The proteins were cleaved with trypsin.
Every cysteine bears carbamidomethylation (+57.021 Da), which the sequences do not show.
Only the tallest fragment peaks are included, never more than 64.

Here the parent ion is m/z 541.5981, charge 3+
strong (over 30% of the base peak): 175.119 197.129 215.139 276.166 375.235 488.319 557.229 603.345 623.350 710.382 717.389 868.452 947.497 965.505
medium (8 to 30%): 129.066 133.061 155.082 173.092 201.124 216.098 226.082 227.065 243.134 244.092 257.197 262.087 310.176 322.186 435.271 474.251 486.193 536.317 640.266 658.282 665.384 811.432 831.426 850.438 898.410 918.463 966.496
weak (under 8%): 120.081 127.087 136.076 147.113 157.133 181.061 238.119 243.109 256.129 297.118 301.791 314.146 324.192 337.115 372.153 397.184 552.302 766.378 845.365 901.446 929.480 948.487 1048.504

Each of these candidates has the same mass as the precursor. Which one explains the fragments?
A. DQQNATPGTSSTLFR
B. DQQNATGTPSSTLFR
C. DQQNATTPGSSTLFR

A; DQQNATPGTSSTLFR.

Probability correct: 99%
Matched peaks: Imm-F = 120.081, internal PG-CO = 127.087, internal PG = 155.082, internal AT = 173.092, y1 = 175.119, internal TL-H2O = 197.129, internal TL = 215.139, a2 = 216.098, b2-H2O = 226.082, b2-NH3 = 227.065, internal TPG-H2O = 238.119, internal QN = 243.109, b2 = 244.092, internal TPG = 256.129, internal QNA = 314.146, y2 = 322.186, b3 = 372.153, y3 = 435.271, y9-H2O^2+ = 474.251, b4 = 486.193, y4 = 536.317, b5 = 557.229, y5 = 623.350, b6-H2O = 640.266, b6 = 658.282, y6 = 710.382, y7 = 811.432, y8-H2O = 850.438, y8 = 868.452, y9-H2O = 947.497, y9-NH3 = 948.487, y9 = 965.505
Likely co-fragmented peptide: EIVTNM[Oxidation]SNNDLVTR (3+, m/z 541.27): b2 = 243.134, y2 = 276.166, y3 = 375.235, y4 = 488.319, y5 = 603.345, y6 = 717.389, y7 = 831.426, y8 = 918.463